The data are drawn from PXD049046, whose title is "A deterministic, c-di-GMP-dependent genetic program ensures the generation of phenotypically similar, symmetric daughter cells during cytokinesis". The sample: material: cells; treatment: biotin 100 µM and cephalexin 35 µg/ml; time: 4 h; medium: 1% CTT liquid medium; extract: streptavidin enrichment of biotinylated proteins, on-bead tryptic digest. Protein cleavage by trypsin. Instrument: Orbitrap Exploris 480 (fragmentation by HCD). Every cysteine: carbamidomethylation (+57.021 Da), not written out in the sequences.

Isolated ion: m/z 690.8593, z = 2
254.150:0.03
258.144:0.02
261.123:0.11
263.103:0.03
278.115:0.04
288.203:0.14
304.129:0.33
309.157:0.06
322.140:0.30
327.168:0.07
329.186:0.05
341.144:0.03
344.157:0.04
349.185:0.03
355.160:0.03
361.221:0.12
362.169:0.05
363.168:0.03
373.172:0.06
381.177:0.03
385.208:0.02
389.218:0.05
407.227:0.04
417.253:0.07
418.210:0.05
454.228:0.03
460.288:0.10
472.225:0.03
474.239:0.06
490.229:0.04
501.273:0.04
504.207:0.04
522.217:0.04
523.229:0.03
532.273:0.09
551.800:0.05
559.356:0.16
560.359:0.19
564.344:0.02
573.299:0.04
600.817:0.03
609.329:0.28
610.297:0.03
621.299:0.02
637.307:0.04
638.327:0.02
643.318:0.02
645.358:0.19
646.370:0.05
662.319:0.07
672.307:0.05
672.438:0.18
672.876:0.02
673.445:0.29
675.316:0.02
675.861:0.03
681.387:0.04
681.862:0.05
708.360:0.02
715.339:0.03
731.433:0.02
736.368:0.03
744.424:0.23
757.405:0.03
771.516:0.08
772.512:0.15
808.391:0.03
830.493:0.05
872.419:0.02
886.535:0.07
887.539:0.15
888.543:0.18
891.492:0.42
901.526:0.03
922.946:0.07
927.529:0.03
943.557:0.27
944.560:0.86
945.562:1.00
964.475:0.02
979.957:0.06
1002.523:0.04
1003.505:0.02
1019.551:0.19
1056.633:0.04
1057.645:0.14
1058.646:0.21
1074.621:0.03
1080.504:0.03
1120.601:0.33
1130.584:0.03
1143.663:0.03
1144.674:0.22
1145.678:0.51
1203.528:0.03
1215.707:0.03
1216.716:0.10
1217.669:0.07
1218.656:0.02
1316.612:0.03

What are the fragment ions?
261.123 (b2), 288.203 (y2), 309.157 (PTQ-H2O internal), 327.168 (PTQ internal), 344.157 (b3-H2O), 362.169 (b3), 490.229 (b4), 501.273 (y8-H2O++), 532.273 (y4), 551.800 (y9-H2O++), 573.299 (PTQFV internal), 600.817 (y10-NH3++), 609.329 (y10++), 645.358 (y5), 681.862 (precursor-H2O++), 736.368 (b6), 744.424 (y6), 891.492 (y7), 964.475 (b8), 1002.523 (y8-NH3), 1019.551 (y8), 1120.601 (y9)

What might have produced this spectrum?
YPTQFVIDELR, 99%
Probably mixed in: YASIGDVIVVSVR, 2+, precursor 689.38. Ions: 322.140 (b3), 361.221 (y3), 460.288 (y4), 559.356 (y5), 672.438 (y6), 886.535 (y8), 943.557 (y9), 1056.633 (y10)